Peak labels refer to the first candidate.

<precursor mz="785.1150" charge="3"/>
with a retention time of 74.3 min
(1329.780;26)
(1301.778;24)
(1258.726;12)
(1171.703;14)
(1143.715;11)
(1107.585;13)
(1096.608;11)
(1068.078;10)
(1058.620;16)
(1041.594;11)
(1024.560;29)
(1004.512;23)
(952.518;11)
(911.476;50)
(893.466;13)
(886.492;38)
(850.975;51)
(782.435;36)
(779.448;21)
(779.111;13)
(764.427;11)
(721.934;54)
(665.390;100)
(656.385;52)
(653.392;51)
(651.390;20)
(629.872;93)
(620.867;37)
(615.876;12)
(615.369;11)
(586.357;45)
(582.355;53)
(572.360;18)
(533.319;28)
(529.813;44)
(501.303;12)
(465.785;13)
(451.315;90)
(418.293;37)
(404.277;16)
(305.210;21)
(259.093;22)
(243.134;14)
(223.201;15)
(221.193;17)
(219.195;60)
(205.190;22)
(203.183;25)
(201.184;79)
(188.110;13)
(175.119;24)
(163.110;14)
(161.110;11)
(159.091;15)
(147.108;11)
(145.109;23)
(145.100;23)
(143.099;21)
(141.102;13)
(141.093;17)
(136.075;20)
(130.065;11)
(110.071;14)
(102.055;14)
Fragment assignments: 451.32 (y1 +K(+304.21)) | 582.36 (y2 +M) | 653.39 (y3 +A) | 782.44 (y4 +E) | 911.48 (y5 +E) | 1024.56 (y6 +L) | 418.29 (b1 +(+304.21)-L) | 533.32 (b2 +D) | 465.79 (b5^2+ +RIQ) | 501.30 (b6^2+ +A) | 1058.62 (b7 +G) | 529.81 (b7^2+) | 1171.70 (b8 +L) | 586.36 (b8^2+) | 1258.73 (b9 +S) | 629.87 (b9^2+) | 1329.78 (b10 +A) | 665.39 (b10^2+) | 721.93 (b11^2+ +L) | 850.98 (b13^2+ +EE) | 886.49 (b14^2+ +A) | 764.43 (y4-H2O) | 893.47 (y5-H2O) | 1041.59 (b7-NH3) | 620.87 (b9-H2O^2+) | 656.39 (b10-H2O^2+) | 1143.72 (a8) | 1301.78 (a10) | 779.11 (prec-H2O^3+) | 243.13 (int(LE)) | 259.09 (int(EE)) | 102.06 (immonium E) | 305.21 (whole tag) | 779.45 (prec-H2O^3+ M+1)
Proposed peptides:
1. (+304.21)-LDRIQAGLSALEEAMK(+304.21) [99%]
Modifications: an iTRAQ 8-plex tag on the N-terminus and an iTRAQ 8-plex tag on K16 | Explained intensity: 66% | Bonds covered: 13 of 15 | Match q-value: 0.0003 | Observed mass: 2352.323 Da

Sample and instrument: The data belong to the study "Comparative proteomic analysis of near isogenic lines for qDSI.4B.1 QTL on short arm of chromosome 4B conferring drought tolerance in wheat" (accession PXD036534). Sample organism: Triticum aestivum. The digesting enzyme was trypsin. Measurements were performed with Q Exactive HF as the instrument.